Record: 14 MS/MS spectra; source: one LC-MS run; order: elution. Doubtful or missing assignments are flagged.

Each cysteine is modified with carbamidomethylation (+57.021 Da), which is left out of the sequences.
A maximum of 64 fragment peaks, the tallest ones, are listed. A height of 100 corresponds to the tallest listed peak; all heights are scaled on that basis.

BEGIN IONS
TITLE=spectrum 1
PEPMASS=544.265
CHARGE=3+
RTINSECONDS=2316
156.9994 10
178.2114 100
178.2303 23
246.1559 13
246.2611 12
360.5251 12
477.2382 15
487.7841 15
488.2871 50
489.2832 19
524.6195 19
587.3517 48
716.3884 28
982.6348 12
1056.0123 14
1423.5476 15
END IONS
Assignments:
- 488.2871: y4
- 587.3517: y5
- 716.3884: y6
- 477.2382: y12^3
- 246.1559: y2
Best candidate: SNK[GG]DGGNQEVEIAR (90%)
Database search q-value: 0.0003
Species: Homo sapiens

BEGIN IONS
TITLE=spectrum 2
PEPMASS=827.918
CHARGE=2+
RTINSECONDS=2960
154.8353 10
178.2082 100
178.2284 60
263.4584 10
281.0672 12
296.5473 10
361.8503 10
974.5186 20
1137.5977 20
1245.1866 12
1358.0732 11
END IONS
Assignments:
- 974.5186: y8
- 1137.5977: y9
Best candidate: LSSETYSQAK[GG]DLAK (50%); LSSETYSQAKDLAK[GG] (5%)
Too few site-determining ions to place the modification firmly.

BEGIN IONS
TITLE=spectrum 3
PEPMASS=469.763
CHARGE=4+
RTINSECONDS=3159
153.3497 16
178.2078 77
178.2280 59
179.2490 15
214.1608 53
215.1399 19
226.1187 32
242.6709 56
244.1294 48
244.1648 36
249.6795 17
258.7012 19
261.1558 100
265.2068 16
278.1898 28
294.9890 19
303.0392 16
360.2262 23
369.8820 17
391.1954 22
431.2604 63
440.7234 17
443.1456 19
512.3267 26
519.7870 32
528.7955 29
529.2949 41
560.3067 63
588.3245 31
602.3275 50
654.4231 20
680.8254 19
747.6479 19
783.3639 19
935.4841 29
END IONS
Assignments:
- 261.1558: y2
- 560.3067: y5
- 431.2604: y4
- 602.3275: b9^2
- 244.1294: y2-NH3
- 519.7870: b8-H2O^2
- 528.7955: b8^2
- 935.4841: y8
- 360.2262: y3
Best candidate: RKIATEK[GG]DFLEAVNK (60%); RK[GG]IATEKDFLEAVNK (35%)
Too few site-determining ions to place the modification firmly.
Species: Homo sapiens

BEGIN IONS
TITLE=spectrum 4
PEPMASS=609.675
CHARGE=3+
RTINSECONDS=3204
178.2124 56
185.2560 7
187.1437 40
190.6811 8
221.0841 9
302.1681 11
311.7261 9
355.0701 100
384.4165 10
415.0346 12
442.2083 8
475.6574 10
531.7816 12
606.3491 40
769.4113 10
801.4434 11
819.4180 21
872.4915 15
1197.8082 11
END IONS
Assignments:
- 606.3491: y10^2
- 187.1437: a2
- 872.4915: y8
- 801.4434: y7
- 302.1681: b3
Best candidate: TISINSPK[GG]AQTVQAVR (90%)
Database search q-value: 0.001
Species: Homo sapiens

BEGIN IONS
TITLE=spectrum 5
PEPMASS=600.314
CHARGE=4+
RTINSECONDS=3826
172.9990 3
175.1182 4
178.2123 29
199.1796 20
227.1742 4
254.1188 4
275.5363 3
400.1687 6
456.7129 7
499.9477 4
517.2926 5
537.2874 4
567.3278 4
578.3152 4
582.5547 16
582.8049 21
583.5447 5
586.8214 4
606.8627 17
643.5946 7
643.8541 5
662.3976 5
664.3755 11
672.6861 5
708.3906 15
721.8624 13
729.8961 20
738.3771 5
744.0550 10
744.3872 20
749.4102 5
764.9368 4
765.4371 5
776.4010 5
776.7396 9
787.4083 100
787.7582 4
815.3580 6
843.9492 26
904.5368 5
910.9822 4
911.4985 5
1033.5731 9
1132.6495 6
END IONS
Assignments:
- 582.8049: y19^4 M+1
- 744.3872: y18^3 M+1
- 582.5547: y19^4
- 708.3906: y10^2
- 744.0550: y18^3
- 776.7396: y19^3 M+1
- 1033.5731: y7
- 1132.6495: y8
- 776.4010: y19^3
- 765.4371: y11^2 M+1
- 662.3976: y5
- 904.5368: y6
- 517.2926: y7^2
- 764.9368: y11^2
- 910.9822: y13^2
Best candidate: APGSAGHYELPWVEK[GG]YRPVK (90%)
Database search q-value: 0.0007
Species: Homo sapiens

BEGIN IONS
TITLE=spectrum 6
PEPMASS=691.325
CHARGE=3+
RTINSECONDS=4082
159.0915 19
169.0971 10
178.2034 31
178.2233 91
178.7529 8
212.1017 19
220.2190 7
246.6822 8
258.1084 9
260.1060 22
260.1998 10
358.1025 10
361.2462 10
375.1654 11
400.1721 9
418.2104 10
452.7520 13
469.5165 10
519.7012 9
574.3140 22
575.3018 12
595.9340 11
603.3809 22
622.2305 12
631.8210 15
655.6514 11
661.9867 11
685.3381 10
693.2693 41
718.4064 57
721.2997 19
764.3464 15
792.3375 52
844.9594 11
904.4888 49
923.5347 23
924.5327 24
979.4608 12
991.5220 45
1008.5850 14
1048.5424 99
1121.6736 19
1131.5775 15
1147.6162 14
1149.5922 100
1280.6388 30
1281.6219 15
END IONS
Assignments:
- 1149.5922: y9
- 1048.5424: y8
- 718.4064: y5
- 792.3375: b7
- 904.4888: y6
- 991.5220: y7
- 693.2693: b6
- 1280.6388: y10
- 603.3809: y4
- 260.1060: internal CV
- 212.1017: internal PN
- 159.0915: Imm-W
- 721.2997: internal PNYSCV
- 1131.5775: y9-H2O
- 764.3464: a7
- 631.8210: y10-H2O^2
- 452.7520: y6^2
- 622.2305: internal PNYSC
- 575.3018: y9^2
- 375.1654: internal PNY
- 169.0971: b2
- 260.1998: y2
- 361.2462: y3
Best candidate: APNYSCVMTGSWDK[GG]TLK (98%)
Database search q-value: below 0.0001
Species: Homo sapiens

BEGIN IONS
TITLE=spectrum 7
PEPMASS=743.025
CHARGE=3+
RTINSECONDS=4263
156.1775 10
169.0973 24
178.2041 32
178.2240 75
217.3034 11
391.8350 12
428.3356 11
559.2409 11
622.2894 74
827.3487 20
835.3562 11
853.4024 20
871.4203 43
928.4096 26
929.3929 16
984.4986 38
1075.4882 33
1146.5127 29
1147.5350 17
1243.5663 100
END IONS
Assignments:
- 1243.5663: y10
- 622.2894: y10^2
- 871.4203: b7
- 984.4986: b8
- 1075.4882: y8
- 1146.5127: y9
- 928.4096: y7
- 169.0973: internal PA
- 853.4024: b7-H2O
- 827.3487: y6
Best candidate: EK[GG]AIEEGIPAFTCEEYVK (90%)
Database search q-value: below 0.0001
Species: Homo sapiens

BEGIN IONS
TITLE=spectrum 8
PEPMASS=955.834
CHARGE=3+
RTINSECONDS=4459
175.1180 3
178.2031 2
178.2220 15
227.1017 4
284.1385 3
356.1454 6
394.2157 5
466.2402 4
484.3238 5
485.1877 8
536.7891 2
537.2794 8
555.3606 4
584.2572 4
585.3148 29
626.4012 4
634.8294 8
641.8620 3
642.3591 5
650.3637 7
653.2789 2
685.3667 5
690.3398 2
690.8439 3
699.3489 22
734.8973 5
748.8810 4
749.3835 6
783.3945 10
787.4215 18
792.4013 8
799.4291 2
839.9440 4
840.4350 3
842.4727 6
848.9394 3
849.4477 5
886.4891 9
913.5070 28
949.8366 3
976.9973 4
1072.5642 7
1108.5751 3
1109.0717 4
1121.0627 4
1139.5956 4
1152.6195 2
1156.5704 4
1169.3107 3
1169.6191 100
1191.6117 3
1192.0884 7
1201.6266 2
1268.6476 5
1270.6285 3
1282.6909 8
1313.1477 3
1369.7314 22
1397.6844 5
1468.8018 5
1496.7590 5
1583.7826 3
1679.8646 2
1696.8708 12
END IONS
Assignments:
- 1169.6191: y9
- 585.3148: y9^2
- 913.5070: b8
- 699.3489: b12^2
- 1369.7314: y11
- 787.4215: y6
- 1696.8708: b15
- 783.3945: b14-H2O^2
- 886.4891: y7
- 792.4013: b14^2
- 537.2794: y4
- 1282.6909: y10
- 634.8294: b11^2
- 485.1877: internal PEEE
- 650.3637: y5
- 1072.5642: y8
- 842.4727: b7
- 749.3835: b13^2 M+1
- 356.1454: internal PEE
- 1397.6844: b12
- 394.2157: y6^2
- 484.3238: b3
- 1268.6476: b11
- 734.8973: y12^2
- 1496.7590: b13
- 685.3667: y11^2
- 642.3591: y10^2 M+1
- 849.4477: b15^2 M+1
- 1468.8018: y12
- 748.8810: b13^2
- 976.9973: y16^2
- 584.2572: internal PEEEV
- 1139.5956: b10
- 466.2402: y3
- 839.9440: b15-H2O^2
- 626.4012: b5
- 555.3606: b4
- 1109.0717: b19^2 M+1
- 227.1017: internal PE
- 840.4350: b15-NH3^2
- 641.8620: y10^2
- 848.9394: b15^2
- 284.1385: internal PW
- 1583.7826: b14
- 1191.6117: y21^2
- 949.8366: prec-H2O^3
- 690.8439: b12-NH3^2
- 175.1180: y1
- 1108.5751: b19^2
- 690.3398: b12-H2O^2
- 799.4291: y13^2
- 1679.8646: b15-NH3
- 536.7891: y8^2
Best candidate: KLK[GG]AASEAPEEEVSLPWVHLAYQR (80%); K[GG]LKAASEAPEEEVSLPWVHLAYQR (20%)
Too few site-determining ions to place the modification firmly.
Species: Homo sapiens

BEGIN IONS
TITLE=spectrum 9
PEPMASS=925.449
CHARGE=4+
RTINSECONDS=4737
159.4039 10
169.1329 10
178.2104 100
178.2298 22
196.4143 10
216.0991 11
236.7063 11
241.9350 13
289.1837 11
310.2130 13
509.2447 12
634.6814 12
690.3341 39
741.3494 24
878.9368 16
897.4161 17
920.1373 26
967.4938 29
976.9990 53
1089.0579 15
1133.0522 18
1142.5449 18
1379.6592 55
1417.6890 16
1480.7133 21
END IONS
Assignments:
- 1379.6592: y12
- 976.9990: y17^2
- 690.3341: y12^2
- 967.4938: y8
- 741.3494: b6-H2O
- 1480.7133: y13
- 1133.0522: y20-NH3^2
- 878.9368: y15^2
- 1417.6890: b12
- 310.2130: internal PVL
- 216.0991: internal QS
Best candidate: EVSK[GG]SNVVDDMVQSNPVLYTPGEEPDHCVVIK (60%)

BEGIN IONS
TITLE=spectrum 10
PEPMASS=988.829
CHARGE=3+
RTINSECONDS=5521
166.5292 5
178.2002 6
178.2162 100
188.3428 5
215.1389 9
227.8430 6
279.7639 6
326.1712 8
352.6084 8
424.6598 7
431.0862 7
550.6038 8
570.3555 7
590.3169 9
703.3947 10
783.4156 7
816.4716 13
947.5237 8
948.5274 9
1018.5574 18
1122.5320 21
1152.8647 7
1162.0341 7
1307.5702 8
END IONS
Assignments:
- 1122.5320: b20-H2O^2
- 1018.5574: y9
- 816.4716: y7
- 703.3947: y6
- 948.5274: y8 M+1
- 215.1389: a2
- 590.3169: y5
- 326.1712: b3-H2O
- 947.5237: y8
- 783.4156: b8-H2O
Best candidate: EITGSSLIQK[GG]TDSDEEVAMLLDTVQK (60%)

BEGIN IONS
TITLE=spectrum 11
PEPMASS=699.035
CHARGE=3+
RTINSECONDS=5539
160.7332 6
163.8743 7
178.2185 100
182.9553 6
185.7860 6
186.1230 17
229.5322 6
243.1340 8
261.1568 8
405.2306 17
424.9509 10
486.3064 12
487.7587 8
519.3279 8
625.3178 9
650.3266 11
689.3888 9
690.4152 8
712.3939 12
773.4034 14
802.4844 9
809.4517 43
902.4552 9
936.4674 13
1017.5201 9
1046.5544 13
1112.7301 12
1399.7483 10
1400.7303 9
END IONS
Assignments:
- 186.1230: y2-H2O
- 773.4034: b6
- 936.4674: b7
- 1046.5544: y9
- 802.4844: y7
- 261.1568: y3
Best candidate: FHFIDIYLDELSK[GG]VGGK (85%); FHFIDIYLDELSKVGGK[GG] (5%)
Too few site-determining ions to place the modification firmly.
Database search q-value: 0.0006
Species: Homo sapiens

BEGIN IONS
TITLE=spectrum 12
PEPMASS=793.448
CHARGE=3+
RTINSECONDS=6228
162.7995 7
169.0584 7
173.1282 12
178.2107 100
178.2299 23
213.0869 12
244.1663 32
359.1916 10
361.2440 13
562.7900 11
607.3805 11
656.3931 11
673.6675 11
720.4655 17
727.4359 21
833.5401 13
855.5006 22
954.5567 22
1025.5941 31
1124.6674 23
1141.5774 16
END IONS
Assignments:
- 244.1663: y2
- 1025.5941: y10
- 1124.6674: y11
- 855.5006: y8
- 954.5567: y9
- 727.4359: y7
- 1141.5774: b9
- 213.0869: internal DP
- 656.3931: y6
- 562.7900: b9-NH3^2
- 359.1916: y3
Best candidate: ELQTK[GG]INEAIVAVQAIIADPK (90%)
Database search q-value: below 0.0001
Species: Homo sapiens

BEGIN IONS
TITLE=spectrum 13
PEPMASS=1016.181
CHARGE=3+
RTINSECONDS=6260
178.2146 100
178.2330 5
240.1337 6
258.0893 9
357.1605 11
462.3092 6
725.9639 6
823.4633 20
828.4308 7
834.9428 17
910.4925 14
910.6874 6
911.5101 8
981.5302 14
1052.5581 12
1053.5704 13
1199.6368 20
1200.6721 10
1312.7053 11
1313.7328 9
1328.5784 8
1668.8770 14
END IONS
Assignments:
- 1199.6368: y11
- 823.4633: y7
- 834.9428: y15^2
- 981.5302: y9
- 1668.8770: y15
- 910.4925: y8
- 1053.5704: y10 M+1
- 1052.5581: y10
- 1312.7053: y12
Best candidate: TAGSVCLLMQVSMPCVLFAASPSELHLK (90%)
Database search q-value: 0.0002
Species: Homo sapiens

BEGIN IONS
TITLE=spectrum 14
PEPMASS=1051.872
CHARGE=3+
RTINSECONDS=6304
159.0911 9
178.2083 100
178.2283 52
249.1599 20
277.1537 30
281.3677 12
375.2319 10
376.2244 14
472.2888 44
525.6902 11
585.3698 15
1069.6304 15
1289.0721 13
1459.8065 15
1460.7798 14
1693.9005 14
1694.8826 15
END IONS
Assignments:
- 472.2888: y4
- 277.1537: b2
- 249.1599: a2
- 585.3698: y5
- 1069.6304: y8
- 1459.8065: y11
- 1693.9005: y13
- 376.2244: b3
- 375.2319: y3
- 159.0911: Imm-W
Best candidate: YLVVNDNQISQWSFFNELEK[GG]LPSLR (90%)
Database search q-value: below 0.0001
Species: Homo sapiens

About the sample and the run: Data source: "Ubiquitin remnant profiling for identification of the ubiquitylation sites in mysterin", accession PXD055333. Biological source: Homo sapiens. Experimental condition: strain: HEK293T; material: cells; genotype: mysterin RING finger mutant (H4014N) overexpression; extract: K-ε-GG ubiquitin remnant peptide enrichment. Cleaved with trypsin. The peptide ions were fragmented by HCD; the mass spectrometer was Orbitrap Fusion Lumos.